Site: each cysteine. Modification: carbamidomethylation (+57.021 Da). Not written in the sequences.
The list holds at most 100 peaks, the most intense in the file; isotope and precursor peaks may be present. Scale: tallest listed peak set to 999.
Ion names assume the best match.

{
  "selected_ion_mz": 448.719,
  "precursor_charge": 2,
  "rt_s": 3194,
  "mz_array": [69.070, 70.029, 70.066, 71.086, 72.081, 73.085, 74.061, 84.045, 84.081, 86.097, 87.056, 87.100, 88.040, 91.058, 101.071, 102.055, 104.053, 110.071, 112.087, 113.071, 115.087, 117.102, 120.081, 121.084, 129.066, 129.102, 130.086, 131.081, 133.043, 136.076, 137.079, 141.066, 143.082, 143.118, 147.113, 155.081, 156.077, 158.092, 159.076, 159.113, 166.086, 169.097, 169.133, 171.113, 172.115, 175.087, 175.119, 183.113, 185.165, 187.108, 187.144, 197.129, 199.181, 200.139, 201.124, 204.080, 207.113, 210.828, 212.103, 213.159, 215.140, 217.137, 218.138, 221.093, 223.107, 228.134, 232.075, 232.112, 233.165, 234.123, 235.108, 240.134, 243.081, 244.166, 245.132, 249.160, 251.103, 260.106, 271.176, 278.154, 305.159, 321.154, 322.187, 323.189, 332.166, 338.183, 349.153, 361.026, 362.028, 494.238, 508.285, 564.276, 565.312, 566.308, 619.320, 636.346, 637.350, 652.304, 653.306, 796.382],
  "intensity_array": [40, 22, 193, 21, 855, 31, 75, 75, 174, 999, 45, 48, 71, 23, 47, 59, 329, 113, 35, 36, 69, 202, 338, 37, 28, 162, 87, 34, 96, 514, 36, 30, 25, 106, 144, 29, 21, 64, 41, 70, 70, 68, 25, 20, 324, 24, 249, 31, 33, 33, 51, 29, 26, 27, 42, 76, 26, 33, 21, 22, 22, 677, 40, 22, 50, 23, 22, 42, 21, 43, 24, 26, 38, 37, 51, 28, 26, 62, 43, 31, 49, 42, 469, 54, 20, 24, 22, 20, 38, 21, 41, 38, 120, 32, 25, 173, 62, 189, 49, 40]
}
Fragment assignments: {"86.097": "L/I immonium", "87.100": "L/I immonium isotope", "88.040": "D immonium", "104.053": "M immonium", "112.087": "R-NH3 immonium", "120.081": "F immonium", "121.084": "F immonium isotope", "158.092": "y1-NH3", "175.119": "y1", "217.137": "a2", "218.138": "a2 isotope", "245.132": "b2", "305.159": "y2-NH3", "322.187": "y2", "323.189": "y2 isotope", "332.166": "b3", "494.238": "y4", "652.304": "y6", "653.306": "y6 isotope"}
Candidate peptides:
1. MISAGDFR - probable
Modified residues: none
Elemental formula: C38H61N11O12S
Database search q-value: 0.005
Neutral mass: 895.423 Da
Residues whose order the peaks leave open: M1-I2, G5-D6

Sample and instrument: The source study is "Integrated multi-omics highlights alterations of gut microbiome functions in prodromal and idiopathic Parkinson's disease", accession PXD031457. Conditions of this sample: organism: human gut metagenome; material: feces. The digest was prepared with trypsin. Instrument for these spectra: Q Exactive HF.